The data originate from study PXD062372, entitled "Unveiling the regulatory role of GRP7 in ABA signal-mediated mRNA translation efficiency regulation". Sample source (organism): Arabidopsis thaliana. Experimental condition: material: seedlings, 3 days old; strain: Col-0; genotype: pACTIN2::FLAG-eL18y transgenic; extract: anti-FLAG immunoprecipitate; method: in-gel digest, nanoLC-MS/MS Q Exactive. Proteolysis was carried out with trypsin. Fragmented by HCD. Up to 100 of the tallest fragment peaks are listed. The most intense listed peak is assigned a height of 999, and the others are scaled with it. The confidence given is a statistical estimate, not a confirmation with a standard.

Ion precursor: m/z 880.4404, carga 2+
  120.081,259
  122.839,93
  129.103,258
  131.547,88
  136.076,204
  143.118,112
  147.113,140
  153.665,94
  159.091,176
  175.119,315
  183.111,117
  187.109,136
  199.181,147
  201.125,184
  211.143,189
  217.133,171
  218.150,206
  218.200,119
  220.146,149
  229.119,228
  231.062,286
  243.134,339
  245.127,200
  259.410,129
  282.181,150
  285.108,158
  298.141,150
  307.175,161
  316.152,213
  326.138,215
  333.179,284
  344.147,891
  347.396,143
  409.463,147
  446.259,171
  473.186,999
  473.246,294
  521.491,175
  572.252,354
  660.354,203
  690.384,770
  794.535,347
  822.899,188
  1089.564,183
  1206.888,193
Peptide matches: {"DDIEVVAVNDPFIDAK": "confident"}
Mods: none; Elemental formula: C78H122N18O28; Intensity explained: 56%; Cleavages seen: 10 of 15; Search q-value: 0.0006; Observed mass: 1758.866 Da
Labelled peaks: {"b4": 473.186, "b3": 344.147, "y6": 690.384, "b5": 572.252, "internal IE": 243.134, "b2": 231.062, "y3": 333.179, "imm. F": 120.081, "y1-H2O": 129.103, "internal DI": 229.119, "b3-H2O": 326.138, "a3": 316.152, "y2": 218.150, "y2-NH3": 201.125, "y10": 1089.564, "y4": 446.259, "y1": 147.113}